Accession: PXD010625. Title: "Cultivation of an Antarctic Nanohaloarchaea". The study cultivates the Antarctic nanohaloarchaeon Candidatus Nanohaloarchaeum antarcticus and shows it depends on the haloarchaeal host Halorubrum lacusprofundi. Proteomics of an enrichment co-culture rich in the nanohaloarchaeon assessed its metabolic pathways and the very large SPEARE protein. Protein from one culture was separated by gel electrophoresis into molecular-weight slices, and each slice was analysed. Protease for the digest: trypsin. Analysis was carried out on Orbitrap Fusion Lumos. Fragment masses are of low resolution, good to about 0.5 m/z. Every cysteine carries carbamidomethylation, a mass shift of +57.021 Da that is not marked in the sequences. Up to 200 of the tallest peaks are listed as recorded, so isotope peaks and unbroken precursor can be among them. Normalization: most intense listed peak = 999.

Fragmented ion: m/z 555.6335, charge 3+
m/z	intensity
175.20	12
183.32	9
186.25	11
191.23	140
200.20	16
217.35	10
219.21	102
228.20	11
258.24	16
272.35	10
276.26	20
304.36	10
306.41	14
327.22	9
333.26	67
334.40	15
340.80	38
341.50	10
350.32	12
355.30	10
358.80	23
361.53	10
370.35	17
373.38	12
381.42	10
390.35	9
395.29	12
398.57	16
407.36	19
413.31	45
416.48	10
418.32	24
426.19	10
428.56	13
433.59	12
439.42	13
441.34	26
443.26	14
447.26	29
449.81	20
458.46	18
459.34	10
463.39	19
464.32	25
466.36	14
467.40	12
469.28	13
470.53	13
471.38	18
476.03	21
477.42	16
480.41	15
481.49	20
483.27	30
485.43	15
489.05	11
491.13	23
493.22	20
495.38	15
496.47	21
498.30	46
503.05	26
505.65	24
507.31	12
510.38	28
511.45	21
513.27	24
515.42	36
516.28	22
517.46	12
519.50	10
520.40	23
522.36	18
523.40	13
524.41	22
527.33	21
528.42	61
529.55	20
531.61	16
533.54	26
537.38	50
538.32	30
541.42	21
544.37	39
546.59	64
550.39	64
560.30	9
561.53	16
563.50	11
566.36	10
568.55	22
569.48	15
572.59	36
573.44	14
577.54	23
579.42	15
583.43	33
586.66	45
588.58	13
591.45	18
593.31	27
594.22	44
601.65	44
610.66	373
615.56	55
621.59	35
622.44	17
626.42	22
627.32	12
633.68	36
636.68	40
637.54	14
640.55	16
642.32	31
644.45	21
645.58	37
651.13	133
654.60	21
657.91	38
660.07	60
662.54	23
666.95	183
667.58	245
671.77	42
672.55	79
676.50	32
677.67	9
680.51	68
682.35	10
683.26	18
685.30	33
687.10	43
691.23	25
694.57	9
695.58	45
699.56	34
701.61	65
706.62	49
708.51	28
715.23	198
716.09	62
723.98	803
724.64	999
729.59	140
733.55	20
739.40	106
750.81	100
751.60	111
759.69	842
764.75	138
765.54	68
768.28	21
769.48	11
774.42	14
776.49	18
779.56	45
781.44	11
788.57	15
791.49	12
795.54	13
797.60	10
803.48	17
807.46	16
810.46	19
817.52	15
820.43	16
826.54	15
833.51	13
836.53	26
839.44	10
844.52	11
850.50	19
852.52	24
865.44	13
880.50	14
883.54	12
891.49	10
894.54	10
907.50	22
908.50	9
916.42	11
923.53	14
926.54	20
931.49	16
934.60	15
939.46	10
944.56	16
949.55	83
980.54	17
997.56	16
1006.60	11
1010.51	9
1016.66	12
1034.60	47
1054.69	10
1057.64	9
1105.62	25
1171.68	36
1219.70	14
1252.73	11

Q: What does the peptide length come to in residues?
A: Residues: 15.

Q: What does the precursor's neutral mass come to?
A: Applying (m/z − 1.00728) × 3 yields 1663.879 Da.

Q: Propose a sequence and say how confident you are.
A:
1. FANINRPIAGPTHEK	near certain

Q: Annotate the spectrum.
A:
191.23 → a2
219.21 → b2
276.26 → y2
333.26 → b3
413.31 → y3
610.66 → y11++
666.95 → y12++
715.23 → y13-H2O++ or y13-NH3++
723.98 → y13++
739.40 → y7
759.69 → y14++
852.52 → y8
949.55 → y9
1105.62 → y10

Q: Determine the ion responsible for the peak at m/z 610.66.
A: The identity of the m/z 610.66 peak is y11++: the last 11 residues (NRPIAGPTHEK), charge 2+.

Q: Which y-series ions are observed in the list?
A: y2, y3, y7, y8, y9, y10, y11, y12, y13 and y14.

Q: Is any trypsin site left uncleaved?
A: No missed cleavages.